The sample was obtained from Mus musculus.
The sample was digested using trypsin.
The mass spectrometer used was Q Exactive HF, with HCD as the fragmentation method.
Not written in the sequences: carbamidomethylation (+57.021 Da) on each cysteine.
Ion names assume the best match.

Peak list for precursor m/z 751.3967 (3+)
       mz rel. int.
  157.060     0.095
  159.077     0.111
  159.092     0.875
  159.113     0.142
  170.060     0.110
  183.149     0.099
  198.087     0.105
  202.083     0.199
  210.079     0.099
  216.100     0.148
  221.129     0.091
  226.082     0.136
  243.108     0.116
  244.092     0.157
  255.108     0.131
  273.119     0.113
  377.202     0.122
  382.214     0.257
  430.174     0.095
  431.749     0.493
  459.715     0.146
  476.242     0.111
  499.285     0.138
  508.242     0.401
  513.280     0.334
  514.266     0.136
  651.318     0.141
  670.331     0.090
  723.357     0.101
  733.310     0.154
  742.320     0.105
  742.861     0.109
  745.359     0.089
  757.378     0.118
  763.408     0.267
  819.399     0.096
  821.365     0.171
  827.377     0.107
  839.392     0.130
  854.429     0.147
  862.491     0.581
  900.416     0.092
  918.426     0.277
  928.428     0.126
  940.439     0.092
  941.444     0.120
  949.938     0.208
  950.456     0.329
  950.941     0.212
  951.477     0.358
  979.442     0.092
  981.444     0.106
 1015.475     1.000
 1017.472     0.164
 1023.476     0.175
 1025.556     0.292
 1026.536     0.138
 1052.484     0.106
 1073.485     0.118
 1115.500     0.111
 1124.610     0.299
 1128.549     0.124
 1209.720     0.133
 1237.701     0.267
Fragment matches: none made
Putative peptide: no peptide assigned